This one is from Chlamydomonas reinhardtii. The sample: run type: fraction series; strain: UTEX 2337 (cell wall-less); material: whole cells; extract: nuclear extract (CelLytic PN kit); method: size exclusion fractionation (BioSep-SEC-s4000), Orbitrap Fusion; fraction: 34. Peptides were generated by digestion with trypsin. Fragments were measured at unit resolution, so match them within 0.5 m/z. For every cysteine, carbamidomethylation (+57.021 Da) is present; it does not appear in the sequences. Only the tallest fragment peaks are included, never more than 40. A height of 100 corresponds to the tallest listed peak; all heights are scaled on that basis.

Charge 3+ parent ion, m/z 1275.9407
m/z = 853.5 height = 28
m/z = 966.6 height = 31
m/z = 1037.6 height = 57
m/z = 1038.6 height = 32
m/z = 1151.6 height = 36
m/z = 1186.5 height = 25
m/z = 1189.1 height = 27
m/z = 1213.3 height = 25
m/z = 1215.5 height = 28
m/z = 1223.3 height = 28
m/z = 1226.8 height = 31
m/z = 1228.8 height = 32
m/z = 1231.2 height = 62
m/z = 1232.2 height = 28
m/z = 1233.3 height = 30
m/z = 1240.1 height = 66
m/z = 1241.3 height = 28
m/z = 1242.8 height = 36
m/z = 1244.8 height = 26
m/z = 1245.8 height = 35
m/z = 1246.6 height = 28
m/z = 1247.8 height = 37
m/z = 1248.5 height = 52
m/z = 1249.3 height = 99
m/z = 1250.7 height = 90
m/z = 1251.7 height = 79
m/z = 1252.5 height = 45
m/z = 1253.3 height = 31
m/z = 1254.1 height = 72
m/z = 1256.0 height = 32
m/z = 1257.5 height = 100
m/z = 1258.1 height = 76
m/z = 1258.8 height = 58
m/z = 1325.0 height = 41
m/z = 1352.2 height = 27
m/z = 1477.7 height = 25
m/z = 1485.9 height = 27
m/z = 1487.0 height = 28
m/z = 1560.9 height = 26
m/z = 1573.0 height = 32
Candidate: KQEFEGVSYTIEELTENSFNDVDIALFSAGGSISK at M+1 (30%) / KQEFEGVSYTIEELTEN[+0.9840]SFNDVDIALFSAGGSISK (10%) / KQEFEGVSYTIEELTENSFN[+0.9840]DVDIALFSAGGSISK (10%)
Measured neutral mass: 3824.800 Da (M+1 peak)
Peak annotations under the best match: {"1231.2": "b21++", "1037.6": "y11", "1038.6": "y11 isotope", "966.6": "y10", "1487.0": "b26++", "853.5": "y9", "1477.7": "b26-H2O++"}